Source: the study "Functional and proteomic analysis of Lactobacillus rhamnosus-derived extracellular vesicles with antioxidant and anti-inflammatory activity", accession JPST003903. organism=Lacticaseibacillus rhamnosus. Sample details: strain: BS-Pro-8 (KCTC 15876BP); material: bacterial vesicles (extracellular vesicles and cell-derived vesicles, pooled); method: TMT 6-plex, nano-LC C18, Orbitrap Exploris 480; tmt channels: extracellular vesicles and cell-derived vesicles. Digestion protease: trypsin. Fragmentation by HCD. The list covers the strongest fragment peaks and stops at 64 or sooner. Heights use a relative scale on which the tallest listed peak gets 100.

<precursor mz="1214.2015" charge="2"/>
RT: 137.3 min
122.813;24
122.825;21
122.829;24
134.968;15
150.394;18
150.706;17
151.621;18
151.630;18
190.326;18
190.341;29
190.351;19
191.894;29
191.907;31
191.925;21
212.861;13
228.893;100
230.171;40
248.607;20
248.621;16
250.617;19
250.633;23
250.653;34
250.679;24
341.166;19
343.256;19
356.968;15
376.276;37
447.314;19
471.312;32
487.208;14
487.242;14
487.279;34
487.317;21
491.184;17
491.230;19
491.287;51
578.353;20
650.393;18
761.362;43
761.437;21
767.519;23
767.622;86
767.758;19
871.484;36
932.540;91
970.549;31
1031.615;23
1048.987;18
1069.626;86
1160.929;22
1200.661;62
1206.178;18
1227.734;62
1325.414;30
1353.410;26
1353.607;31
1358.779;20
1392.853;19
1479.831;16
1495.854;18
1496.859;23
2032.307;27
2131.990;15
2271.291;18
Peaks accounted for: y1 376.276, y2 447.314, y3 578.353, y7 932.540, y8 1031.615, y10 1227.734, y11 1358.779, b1 343.256, b2 471.312, b6 871.484, b7 970.549, b8 1069.626, b9 1200.661, b12 1495.854, whole tag 230.171, b12 iso1 1496.859
Suggested sequence: [+229.1629]-LQQNGTVVMPVVPSVAMAK[+229.1629], very high
Modified residues: a TMT 6/10/11-plex tag on the N-terminus and a TMT 6/10/11-plex tag on K19
Chemical formula: C102[13C]8H189N25[15N]2O29S2
Precursor error: +3.7 ppm
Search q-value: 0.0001
Protein's organism: Lacticaseibacillus rhamnosus
Neutral mass: 2426.388 Da